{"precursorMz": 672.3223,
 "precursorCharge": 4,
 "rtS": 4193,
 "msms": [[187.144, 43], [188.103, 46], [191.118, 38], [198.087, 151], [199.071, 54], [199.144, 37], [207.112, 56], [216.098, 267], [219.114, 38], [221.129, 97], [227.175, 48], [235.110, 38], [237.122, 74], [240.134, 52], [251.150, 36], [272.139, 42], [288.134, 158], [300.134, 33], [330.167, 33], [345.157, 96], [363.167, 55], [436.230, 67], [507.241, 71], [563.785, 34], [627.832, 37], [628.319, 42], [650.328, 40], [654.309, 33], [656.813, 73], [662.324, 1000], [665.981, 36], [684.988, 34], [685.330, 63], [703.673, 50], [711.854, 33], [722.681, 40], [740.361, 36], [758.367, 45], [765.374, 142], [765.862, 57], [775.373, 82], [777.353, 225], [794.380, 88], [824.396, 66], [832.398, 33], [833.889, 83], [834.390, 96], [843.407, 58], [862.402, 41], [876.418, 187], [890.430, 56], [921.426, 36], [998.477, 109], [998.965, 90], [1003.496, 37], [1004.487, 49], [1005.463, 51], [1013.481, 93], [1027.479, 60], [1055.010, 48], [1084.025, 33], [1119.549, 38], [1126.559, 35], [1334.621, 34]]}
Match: [+57.0215]-GTFSQLSELHC[+57.0215]DKLHVDPENFR
Chance of being right: 70%
Neutral mass: 2685.260 Da
Ion assignments:
a2	188.103
b2-H2O	198.087
internal FS-CO	207.112
b2	216.098
internal FS	235.110
internal LH	251.150
internal LSE	330.167
b3-H2O	345.157
b3	363.167
y3	436.230
y8++	507.241
y9++	563.785
y10++	627.832
y5	662.324
y16+++	665.981
y17+++	703.673
y19+++	775.373
y6	777.353
y20+++	824.396
y13++	833.889
y13++ iso1	834.390
y7	876.418
y14++	890.430
y16++	998.477
y8	1013.481
y17++	1055.010
y9	1126.559

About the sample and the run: Sampled organism(s): Homo sapiens. Recorded for this sample: material: wound fluid; clinical group: fingertip amputation wound; treatment: silicone finger cap. Protease: trypsin. Measurements were performed with Q Exactive HF as the instrument.